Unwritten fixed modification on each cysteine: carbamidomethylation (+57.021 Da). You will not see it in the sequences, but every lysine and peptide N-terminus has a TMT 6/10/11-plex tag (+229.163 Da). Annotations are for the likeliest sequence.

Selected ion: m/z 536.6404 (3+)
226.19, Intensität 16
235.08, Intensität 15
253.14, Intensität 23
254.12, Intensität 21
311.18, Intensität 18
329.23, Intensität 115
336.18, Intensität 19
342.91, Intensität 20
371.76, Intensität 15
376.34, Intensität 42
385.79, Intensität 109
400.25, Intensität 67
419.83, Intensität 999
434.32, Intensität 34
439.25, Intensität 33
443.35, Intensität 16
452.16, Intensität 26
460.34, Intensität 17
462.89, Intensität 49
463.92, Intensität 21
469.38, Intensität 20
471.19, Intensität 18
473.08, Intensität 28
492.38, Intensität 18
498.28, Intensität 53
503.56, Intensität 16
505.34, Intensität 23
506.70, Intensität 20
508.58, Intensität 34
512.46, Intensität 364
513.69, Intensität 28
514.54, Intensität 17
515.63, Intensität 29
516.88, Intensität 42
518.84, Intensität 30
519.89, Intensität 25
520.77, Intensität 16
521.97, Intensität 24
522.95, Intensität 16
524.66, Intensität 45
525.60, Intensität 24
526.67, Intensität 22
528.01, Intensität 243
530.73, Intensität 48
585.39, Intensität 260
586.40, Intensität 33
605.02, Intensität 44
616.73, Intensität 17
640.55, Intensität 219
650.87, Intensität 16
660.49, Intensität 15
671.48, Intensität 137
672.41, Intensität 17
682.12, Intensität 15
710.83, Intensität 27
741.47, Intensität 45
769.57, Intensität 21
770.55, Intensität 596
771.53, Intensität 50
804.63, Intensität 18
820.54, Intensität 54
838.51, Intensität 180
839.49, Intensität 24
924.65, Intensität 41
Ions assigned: 329.23 is y3, 385.79 is b6++, 419.83 is y9++, 434.32 is b7++, 462.89 is b8++, 469.38 is y10++, 512.46 is b9++, 585.39 is y6, 586.40 is y6 iso1, 640.55 is b12++, 671.48 is b5, 672.41 is b5 iso1, 741.47 is y8, 770.55 is b6, 771.53 is b6 iso1, 838.51 is y9, 839.49 is y9 iso1, 924.65 is b8
Interpretation: GLGVDVPGVGQAPGR
Chance of being right: 99%
Not ruled out: none in contention
Precursor error: -0.0 ppm
Share of listed intensity explained: 70%
Protein: 2-oxoglutarate and iron-dependent oxygenase JMJD4 (JMJD4, Q9H9V9)
Position in protein: 15-29
Taxon: Homo sapiens
Order taken from the database: G1-D5, G10-A12, P13-R15

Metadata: The sample under study is from Homo sapiens. Sample details: run type: fraction series; strain: Jurkat; material: cells; health: T-cell acute lymphoblastic leukemia cell line; time: 4 hours; tmt channels: vehicle (DMSO) x3, ALV1 1 µM, ALV2 1 µM; fraction: 15. Proteins were proteolysed with trypsin. Acquisition details: instrument Orbitrap Fusion Lumos, fragmentation CID. Fragment masses are of low resolution, good to about 0.5 m/z.